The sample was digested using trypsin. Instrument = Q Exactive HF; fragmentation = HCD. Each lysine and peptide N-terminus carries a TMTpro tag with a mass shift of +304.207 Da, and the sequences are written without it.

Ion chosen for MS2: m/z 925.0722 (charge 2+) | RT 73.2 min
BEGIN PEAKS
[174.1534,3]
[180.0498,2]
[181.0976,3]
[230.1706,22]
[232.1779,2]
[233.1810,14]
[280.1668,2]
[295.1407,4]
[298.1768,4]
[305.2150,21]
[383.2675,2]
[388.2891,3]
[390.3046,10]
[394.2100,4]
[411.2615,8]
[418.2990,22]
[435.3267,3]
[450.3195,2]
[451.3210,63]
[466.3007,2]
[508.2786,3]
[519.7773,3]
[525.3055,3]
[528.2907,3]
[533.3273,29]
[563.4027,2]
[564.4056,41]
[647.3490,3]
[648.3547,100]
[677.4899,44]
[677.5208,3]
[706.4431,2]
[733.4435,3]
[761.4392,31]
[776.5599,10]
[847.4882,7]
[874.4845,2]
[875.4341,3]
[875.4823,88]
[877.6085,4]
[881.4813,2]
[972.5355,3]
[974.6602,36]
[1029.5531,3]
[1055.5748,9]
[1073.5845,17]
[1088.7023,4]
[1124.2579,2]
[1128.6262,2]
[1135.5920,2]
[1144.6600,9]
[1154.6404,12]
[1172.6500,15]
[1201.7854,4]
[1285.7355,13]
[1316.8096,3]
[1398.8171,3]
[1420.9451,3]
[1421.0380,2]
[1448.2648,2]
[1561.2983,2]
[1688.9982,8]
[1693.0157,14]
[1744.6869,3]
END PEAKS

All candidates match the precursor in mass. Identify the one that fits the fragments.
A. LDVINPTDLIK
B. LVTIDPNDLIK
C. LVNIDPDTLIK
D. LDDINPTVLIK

D (LDDINPTVLIK).

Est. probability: 0.99
Ions assigned: 451.3210 [y1 +K]; 564.4056 [y2 +I]; 677.4899 [y3 +L]; 776.5599 [y4 +V]; 877.6085 [y5 +T]; 974.6602 [y6 +P]; 1088.7023 [y7 +N]; 1201.7854 [y8 +I]; 1316.8096 [y9 +D]; 418.2990 [b1 +L]; 533.3273 [b2 +D]; 648.3547 [b3 +D]; 761.4392 [b4 +I]; 875.4823 [b5 +N]; 972.5355 [b6 +P]; 1073.5845 [b7 +T]; 1172.6500 [b8 +V]; 1285.7355 [b9 +L]; 1398.8171 [b10 +I]; 1055.5748 [b7-H2O]; 1154.6404 [b8-H2O]; 390.3046 [a1]; 733.4435 [a4]; 847.4882 [a5]; 1144.6600 [a8]; 280.1668 [int(PTV-H2O)]; 298.1768 [int(PTV)]; 411.2615 [int(PTVL)]; 305.2150 [tag ion]